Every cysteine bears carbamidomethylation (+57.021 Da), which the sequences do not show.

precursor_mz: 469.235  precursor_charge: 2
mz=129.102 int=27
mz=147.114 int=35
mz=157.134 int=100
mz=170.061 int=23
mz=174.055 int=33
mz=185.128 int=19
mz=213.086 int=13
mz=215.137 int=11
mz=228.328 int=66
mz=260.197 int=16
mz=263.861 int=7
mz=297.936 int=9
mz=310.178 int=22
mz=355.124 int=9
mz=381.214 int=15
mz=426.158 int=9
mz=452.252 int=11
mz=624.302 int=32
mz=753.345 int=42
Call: ALEGDAAYK
How sure: confident, 99%
Also possible: none close
Formula: C41H64N10O15 | Calculated mass: 936.4553 Da | Explained intensity: 61% | Bond coverage: 6 of 8 | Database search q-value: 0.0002 | Source protein: Elongation factor Tu (tufA_1, A0AAX2J199) | Protein's organism: Kingella kingae | Precursor neutral mass: 936.455 Da
Peaks accounted for: y1-H2O (129.102), y1 (147.114), a2 (157.134), b2 (185.128), y2 (310.178), y3 (381.214), y4 (452.252), y6 (624.302), y7 (753.345)

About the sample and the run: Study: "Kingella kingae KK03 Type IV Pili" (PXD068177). The analysed material came from Kingella kingae PYKK081. Proteomic identification of proteins in purified type IV pili from wild-type Kingella kingae strain KK03, used to find the minor pilins that make up the pilus. A single pilus preparation was analysed; the rest of the study used genetics, adherence, motility and transformation assays. Recorded for this sample: strain: KK03; genotype: wild type; material: purified type IV pili; medium: chocolate agar. Protease used: trypsin. These spectra were measured on Orbitrap Exploris 480.